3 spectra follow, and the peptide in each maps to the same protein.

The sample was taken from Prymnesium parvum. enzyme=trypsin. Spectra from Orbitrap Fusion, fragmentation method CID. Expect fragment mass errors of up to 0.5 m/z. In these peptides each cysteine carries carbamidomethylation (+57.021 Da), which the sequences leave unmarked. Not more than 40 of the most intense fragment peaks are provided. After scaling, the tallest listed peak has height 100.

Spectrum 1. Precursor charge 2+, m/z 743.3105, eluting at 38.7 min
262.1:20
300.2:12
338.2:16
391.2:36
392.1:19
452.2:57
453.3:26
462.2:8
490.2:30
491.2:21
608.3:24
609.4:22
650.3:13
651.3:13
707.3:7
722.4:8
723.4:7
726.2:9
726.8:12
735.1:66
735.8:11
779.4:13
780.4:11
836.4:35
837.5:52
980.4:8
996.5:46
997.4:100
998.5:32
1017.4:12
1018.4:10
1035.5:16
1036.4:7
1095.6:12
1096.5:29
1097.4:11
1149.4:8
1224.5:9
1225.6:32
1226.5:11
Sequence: TCEVCGGNGVNYR
Confidence in the match: 0.99
Other contenders: none found
Interpreted peaks:
b2: 262.1
y2: 338.2
b3: 391.2
y3: 452.2
a4: 462.2
b4: 490.2
y5: 608.3
b5: 650.3
b6: 707.3
y6: 722.4
y7: 779.4
y8: 836.4
y9: 996.5
b10-NH3: 1017.4
b10-NH3+i: 1018.4
y10: 1095.6
y11: 1224.5

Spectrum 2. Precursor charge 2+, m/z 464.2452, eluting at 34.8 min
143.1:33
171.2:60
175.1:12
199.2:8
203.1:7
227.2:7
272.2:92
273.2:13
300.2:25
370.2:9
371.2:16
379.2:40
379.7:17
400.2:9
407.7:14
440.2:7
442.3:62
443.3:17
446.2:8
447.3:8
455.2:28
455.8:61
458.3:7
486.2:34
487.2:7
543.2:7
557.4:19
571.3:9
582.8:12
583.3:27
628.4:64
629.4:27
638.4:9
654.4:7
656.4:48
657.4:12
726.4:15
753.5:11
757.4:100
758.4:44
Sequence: AVEGEGLPR
Confidence in the match: 0.99
Other contenders: none found
Interpreted peaks:
a2: 143.1
b2: 171.2
y1: 175.1
y2 or a3: 272.2
b3: 300.2
y7-H2O²⁺: 370.2
y7²⁺: 379.2
y4: 442.3
y4+i: 443.3
p-H2O²⁺: 455.2
a5: 458.3
b5: 486.2
b5+i: 487.2
b6: 543.2
y5: 571.3
y6: 628.4
y6+i: 629.4
b7-H2O: 638.4
b7: 656.4
b7+i: 657.4
b8: 753.5
y7: 757.4
y7+i: 758.4

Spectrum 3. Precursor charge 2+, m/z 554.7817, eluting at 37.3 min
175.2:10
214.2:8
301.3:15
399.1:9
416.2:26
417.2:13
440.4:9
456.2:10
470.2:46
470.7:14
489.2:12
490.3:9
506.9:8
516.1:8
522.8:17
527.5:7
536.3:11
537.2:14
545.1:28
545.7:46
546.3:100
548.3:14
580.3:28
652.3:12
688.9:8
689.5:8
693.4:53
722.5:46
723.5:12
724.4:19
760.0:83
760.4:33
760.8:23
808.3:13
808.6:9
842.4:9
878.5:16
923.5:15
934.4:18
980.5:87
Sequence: KGDDLYIER
Confidence in the match: 0.99
Other contenders: none found
Interpreted peaks:
y1: 175.2
b3: 301.3
b4-NH3: 399.1
b4: 416.2
p-H2O²⁺: 545.7
y4: 580.3
y5: 693.4
y6: 808.3
y7: 923.5
b8: 934.4
y8: 980.5

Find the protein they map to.
J domain-containing protein (AB1Y20_005805, A0AB34J317).

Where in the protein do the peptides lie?
TCEVCGGNGVNYR (224-236), KGDDLYIER (290-298), AVEGEGLPR (436-444).

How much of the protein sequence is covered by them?
6% of the protein: 31 of 536 residues.